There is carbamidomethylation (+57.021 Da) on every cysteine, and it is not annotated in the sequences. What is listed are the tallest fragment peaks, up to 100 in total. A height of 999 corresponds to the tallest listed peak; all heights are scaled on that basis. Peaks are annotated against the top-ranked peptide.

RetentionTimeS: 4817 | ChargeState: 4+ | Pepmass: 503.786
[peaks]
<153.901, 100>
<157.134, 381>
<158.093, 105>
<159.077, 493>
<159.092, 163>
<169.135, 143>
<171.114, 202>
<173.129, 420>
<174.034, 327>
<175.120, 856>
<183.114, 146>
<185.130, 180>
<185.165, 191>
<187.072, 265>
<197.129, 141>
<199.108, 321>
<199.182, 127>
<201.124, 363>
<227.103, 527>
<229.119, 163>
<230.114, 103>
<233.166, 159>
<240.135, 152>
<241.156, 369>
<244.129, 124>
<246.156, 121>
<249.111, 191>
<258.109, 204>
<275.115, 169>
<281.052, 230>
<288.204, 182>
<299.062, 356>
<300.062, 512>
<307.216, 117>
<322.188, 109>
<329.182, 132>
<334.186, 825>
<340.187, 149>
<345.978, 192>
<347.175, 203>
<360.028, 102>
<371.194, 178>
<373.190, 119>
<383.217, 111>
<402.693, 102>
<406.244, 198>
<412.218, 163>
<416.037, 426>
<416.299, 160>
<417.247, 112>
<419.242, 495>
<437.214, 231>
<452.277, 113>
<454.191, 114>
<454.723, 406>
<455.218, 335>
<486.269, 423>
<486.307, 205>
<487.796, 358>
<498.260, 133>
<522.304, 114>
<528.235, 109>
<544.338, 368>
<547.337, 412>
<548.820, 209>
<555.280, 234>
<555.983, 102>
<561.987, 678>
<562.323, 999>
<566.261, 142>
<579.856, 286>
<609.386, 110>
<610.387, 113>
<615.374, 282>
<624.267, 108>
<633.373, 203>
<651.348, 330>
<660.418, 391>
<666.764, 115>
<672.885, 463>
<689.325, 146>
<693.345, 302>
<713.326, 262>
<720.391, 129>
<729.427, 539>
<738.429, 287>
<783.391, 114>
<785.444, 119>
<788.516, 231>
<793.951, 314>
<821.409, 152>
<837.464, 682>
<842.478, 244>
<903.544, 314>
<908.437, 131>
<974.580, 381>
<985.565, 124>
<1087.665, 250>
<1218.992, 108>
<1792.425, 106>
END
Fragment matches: 175.120 -> y1 +R; 322.188 -> y2 +F; 419.242 -> y3 +P; 547.337 -> y4 +K; 183.114 -> y4 3+; 660.418 -> y5 +I; 788.516 -> y6 +K; 903.544 -> y7 +D; 452.277 -> y7 2+; 974.580 -> y8 +A; 487.796 -> y8 2+; 1087.665 -> y9 +L; 544.338 -> y9 2+; 579.856 -> y10 2+ +A; 615.374 -> y11 2+ +A; 672.885 -> y12 2+ +D; 729.427 -> y13 2+ +L; 793.951 -> y14 2+ +E; 842.478 -> y15 2+ +P; 561.987 -> y15 3+; 201.124 -> b2 +VT; 329.182 -> b4 +GA; 555.280 -> b6 +PE; 783.391 -> b8 +LD; 158.093 -> y1-NH3; 785.444 -> y14-NH3 2+; 240.135 -> b3-H2O; 837.464 -> b17-NH3 2+; 173.129 -> a2; 230.114 -> internal TGA; 258.109 -> internal DAA; 340.187 -> internal PEL; 371.194 -> internal LDAA; 455.218 -> internal PELD; 486.307 -> internal IKPF; 562.323 -> y15 3+ isotope
Candidate: VTGAPELDAALADKIKPFR (confidence 0.99)
Formula: C91H150N24O27
Theoretical neutral mass: 2011.1102 Da
Explained intensity: 46%
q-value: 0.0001
Taxon: Chlamydomonas reinhardtii
Observed mass: 2011.115 Da

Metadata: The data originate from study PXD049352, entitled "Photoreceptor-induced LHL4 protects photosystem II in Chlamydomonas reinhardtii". Sample species: Chlamydomonas reinhardtii. Protease for the digest: trypsin. Data acquired on Orbitrap Exploris 480.